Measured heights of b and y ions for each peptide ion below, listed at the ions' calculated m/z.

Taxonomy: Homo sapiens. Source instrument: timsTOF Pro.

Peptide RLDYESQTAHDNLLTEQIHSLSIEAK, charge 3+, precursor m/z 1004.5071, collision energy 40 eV
547.31 523 y5
601.28 514 b10++
660.39 476 y6
677.33 695 b5
715.82 723 b12++
747.42 885 y7
879.43 809 b15++
884.48 704 y8
1010.03 999 y18++
1125.63 923 y10
1355.72 400 y12

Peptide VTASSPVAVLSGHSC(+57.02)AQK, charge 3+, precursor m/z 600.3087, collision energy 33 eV
201.12 101 b2
275.17 248 y2
346.21 131 y3
359.19 122 b4
365.67 251 y6++
394.18 163 y7++
437.70 225 y8++
446.22 131 b5
494.24 380 y9++
506.24 116 y4
543.28 85 b6
543.77 150 y10++
579.29 201 y11++
593.27 212 y5
628.82 188 y12++
642.35 199 b7
677.35 886 y13++
713.38 155 b8
720.87 160 y14++
730.33 464 y6
764.38 305 y15++
787.35 429 y7
799.90 341 y16++
812.45 134 b9
850.43 149 y17++
874.38 418 y8
987.47 999 y9
1086.54 263 y10
1157.57 263 y11
1256.64 124 y12
1353.69 162 y13
1527.76 158 y15

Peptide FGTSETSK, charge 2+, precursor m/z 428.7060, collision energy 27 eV
234.14 417 y2
306.14 741 b3
335.19 999 y3
464.24 653 y4
551.27 653 y5
652.31 401 y6
709.34 615 y7

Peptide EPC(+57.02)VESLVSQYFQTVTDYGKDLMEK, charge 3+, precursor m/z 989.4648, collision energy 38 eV
407.20 663 y3
486.20 546 b4
520.28 741 y4
600.28 983 y10++
649.82 695 y11++
815.36 484 b7
820.42 562 y7
837.91 539 y14++
914.43 741 b8
983.47 874 y16++
1026.98 819 y17++
1076.52 718 y18++
1133.06 734 y19++
1176.58 585 y20++
1199.56 70 y10
1241.10 609 y21++
1290.63 999 y22++
1298.63 242 y11

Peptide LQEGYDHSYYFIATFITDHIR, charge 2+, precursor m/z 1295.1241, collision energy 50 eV
425.26 799 y3
641.34 579 y5
706.30 999 b6
754.42 769 y6
843.36 679 b7
1333.73 120 y11